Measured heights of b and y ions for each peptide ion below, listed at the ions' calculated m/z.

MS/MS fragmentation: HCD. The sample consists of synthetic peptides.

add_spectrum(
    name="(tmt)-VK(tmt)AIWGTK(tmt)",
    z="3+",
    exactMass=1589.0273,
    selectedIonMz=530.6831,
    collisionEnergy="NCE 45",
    mzs=[329.239,343.752,376.276,379.270,435.812,477.323,528.852,534.345,557.363,631.405,686.497,720.424,757.534,833.508,870.618,904.545,1056.697,1113.719,1261.803],
    intensities=[0.510,0.690,0.950,1.000,0.320,0.370,0.080,0.980,0.120,0.140,0.430,0.910,0.330,0.230,0.140,0.360,0.050,0.050,0.040],
    ion=["b1","b2(2+)","y1","b3(2+)","b4(2+)","y2","b5(2+)","y3","b6(2+)","y7(2+)","b2","y4","b3","y5","b4","y6","b5","b6","y7"]
)

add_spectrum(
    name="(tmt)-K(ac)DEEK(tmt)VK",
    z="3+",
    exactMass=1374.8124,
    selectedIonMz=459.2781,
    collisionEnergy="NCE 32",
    mzs=[147.113,246.181,302.223,322.676,366.744,387.198,400.276,431.266,488.779,515.303,565.827,603.439,615.361,644.345,773.388],
    intensities=[0.240,0.110,0.070,0.040,0.110,0.030,0.060,0.310,0.020,0.400,1.000,0.050,0.480,0.150,0.050],
    ion=["y1","y2","y3(2+)","b3(2+)","y4(2+)","b4(2+)","b1","y5(2+)","y6(2+)","b2","b5(2+)","y3","b6(2+)","b3","b4"]
)

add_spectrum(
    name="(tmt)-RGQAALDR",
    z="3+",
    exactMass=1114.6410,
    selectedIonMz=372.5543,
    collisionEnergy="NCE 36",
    mzs=[175.119,193.639,286.179,290.146,321.698,357.216,403.230,413.758,443.293,471.272,474.267,545.304,642.388,713.426,730.384],
    intensities=[1.000,0.130,0.070,0.170,0.140,0.290,0.300,0.110,0.210,0.160,0.410,0.220,0.040,0.060,0.180],
    ion=["y1","b1(2+)","b3(2+)","y2","b4(2+)","b5(2+)","y3","b6(2+)","b2","b7(2+)","y4","y5","b4","b5","y7"]
)

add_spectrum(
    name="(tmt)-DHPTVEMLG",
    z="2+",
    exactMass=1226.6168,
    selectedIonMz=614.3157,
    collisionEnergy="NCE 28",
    mzs=[189.123,320.164,340.682,345.197,390.216,449.206,454.737,482.256,520.258,576.800,579.309,680.357,746.375,779.425,908.468,1039.508],
    intensities=[0.060,0.030,0.040,0.010,0.060,0.010,1.000,0.110,0.680,0.150,0.010,0.020,0.010,0.060,0.120,0.100],
    ion=["y2","y3","b4(2+)","b1","b5(2+)","y4","b6(2+)","b2","b7(2+)","b8(2+)","b3","b4","y7","b5","b6","b7"]
)

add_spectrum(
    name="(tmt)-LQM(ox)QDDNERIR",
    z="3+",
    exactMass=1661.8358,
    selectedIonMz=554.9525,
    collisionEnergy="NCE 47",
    mzs=[175.119,222.656,287.177,288.203,343.254,344.198,401.712,444.304,459.225,471.313,523.255,573.347,618.348,687.390,802.417],
    intensities=[0.900,0.300,0.070,0.420,1.000,0.960,0.550,0.110,0.050,0.880,0.070,0.020,0.030,0.100,0.050],
    ion=["y1","y3(2+)","y4(2+)","y2","b1","y5(2+)","y6(2+)","y3","y7(2+)","b2","y8(2+)","y4","b3","y5","y6"]
)

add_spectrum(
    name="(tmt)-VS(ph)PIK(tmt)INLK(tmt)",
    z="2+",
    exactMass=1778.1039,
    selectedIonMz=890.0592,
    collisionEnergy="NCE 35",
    mzs=[329.239,376.276,489.360,496.237,537.376,603.403,642.444,645.883,702.425,706.374,716.487,725.944,1063.632,1073.745,1283.881],
    intensities=[0.220,1.000,0.610,0.080,0.050,0.170,0.400,0.010,0.020,0.020,0.150,0.010,0.020,0.080,0.240],
    ion=["b1","y1","y2","b2","y5(2+)","y3","y7(2+)","b7(2+)","b8(2+)","b4","y4","y8(2+)","b5","y5","y7"]
)